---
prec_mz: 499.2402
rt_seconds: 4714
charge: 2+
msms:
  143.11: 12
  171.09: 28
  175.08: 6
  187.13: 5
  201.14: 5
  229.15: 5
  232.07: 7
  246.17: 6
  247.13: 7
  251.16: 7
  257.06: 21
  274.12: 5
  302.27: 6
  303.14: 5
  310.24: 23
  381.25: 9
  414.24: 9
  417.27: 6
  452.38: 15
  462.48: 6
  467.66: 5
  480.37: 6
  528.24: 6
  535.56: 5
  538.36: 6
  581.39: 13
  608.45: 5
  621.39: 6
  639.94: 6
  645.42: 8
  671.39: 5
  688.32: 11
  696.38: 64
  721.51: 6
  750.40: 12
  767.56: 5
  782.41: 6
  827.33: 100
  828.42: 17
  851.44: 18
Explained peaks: 143.11: a2, 171.09: b2, 274.12: a3, 302.27: b3, 310.24: y2, 381.25: y3, 414.24: y7 2+, 417.27: b4, 452.38: y4, 528.24: b5-H2O, 581.39: y5, 688.32: b7, 696.38: y6, 827.33: y7, 828.42: y7 isotope, 851.44: b8
Best candidate: GLMDEAAYK, probability 99%
Molecular formula: C43H68N10O15S | Theoretical neutral mass: 996.4586 Da | Mass error: +7.2 ppm | Share of listed intensity explained: 68% | Observed mass: 996.466 Da | Residues the ladder does not order: G1-L2

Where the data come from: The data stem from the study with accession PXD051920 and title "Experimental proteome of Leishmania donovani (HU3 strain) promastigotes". Taxonomy: Leishmania donovani. Recorded for this sample: strain: HU3; material: promastigote cells; time: mid-logarithmic growth phase; medium: RPMI with 10% fetal bovine serum and hemin. The protease here was trypsin. Tandem mass spectra were obtained on LTQ Orbitrap Velos. Fragment tolerance: 0.5 m/z.